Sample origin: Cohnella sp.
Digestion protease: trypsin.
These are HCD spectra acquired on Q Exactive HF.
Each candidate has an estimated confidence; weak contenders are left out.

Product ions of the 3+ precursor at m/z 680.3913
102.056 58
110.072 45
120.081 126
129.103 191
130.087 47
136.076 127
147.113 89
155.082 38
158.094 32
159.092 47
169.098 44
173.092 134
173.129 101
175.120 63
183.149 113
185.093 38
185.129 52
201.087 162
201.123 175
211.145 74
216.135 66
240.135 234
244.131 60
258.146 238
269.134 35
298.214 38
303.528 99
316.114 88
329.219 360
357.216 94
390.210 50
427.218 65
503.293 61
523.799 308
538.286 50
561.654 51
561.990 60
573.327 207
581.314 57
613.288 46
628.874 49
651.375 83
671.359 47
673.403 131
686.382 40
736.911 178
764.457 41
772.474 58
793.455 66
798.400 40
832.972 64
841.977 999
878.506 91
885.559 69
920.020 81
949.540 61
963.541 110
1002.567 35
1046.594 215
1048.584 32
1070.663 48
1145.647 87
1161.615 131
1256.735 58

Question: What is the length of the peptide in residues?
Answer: 20 residues long.

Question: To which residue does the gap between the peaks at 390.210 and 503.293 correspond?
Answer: The match is leucine or isoleucine (L/I): gap 113.083, residue mass 113.084.

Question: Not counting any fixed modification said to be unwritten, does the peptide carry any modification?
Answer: Yes. To report: deamidation on N8.

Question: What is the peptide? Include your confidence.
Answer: ISGVPITN[Deamidated]EGGKLVGILTNR
ID confidence: confident, 98%
Also possible: -

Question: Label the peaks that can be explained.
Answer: 175.120 y1, 390.210 y3, 503.293 y4, 673.403 y6, 772.474 y7, 885.559 y8, 1070.663 y10, 1256.735 y12, 628.874 y12^2, 686.382 y13^2, 736.911 y14^2, 793.455 y15^2, 841.977 y16^2, 920.020 y18^2, 963.541 y19^2, 201.123 b2, 258.146 b3, 357.216 b4, 158.094 y1-17, 832.972 y16-18^2, 240.135 b3-18, 173.129 a2, 329.219 a4, 183.149 PI-28 internal, 211.145 PI internal, 244.131 SGV internal, 427.218 PITN[Deamidated] internal, 613.288 PITN[Deamidated]EG internal, 102.056 imm. E

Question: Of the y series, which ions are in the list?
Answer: y1, y3, y4, y6, y7, y8, y10, y12, y13, y14, y15, y16, y18 and y19.

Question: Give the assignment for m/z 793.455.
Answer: m/z 793.455 represents y15^2, namely the last 15 residues (ITNEGGKLVGILTNR), charge 2+.